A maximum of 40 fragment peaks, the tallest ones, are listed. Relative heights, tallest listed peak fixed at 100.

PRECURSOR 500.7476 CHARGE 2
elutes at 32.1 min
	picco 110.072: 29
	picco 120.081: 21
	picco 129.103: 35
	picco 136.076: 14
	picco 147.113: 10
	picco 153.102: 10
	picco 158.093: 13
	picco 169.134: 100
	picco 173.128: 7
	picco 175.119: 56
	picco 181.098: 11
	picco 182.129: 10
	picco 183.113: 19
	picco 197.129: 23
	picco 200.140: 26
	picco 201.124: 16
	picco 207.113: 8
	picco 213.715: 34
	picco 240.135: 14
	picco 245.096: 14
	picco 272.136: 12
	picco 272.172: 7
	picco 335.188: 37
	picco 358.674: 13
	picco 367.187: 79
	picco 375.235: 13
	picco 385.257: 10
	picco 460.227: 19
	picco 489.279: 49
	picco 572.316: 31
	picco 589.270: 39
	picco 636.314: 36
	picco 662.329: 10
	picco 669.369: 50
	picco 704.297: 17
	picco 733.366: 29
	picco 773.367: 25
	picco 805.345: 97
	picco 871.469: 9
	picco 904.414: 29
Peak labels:
367.187 y6^2
175.119 y1
669.369 y6-64
489.279 y4
335.188 y6-64^2
636.314 y5
572.316 y5-64
733.366 y6
240.135 a3
158.093 y1-17
375.235 y3
358.674 y6-17^2
Call: [Gln->pyro-Glu]-QGVPM[Oxidation]NSLR, 99%
PTMs: cyclisation to pyroglutamate on the N-terminus and oxidation on M5
Elemental formula: C41H69N13O14S
Matched intensity: 39%
Bond coverage: 5 of 8
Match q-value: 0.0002
From protein: Small ubiquitin-related modifier 1 (SUMO1, P63165)
Organism: Homo sapiens
Precursor neutral mass: 999.481 Da

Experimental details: The sample: material: SDS-PAGE gel band of immunoprecipitate; treatment: immunoprecipitation with monoclonal antibody; extract: antibody pull-down, in-gel digest. The proteins were cleaved with trypsin. Note that fragmentation was by HCD.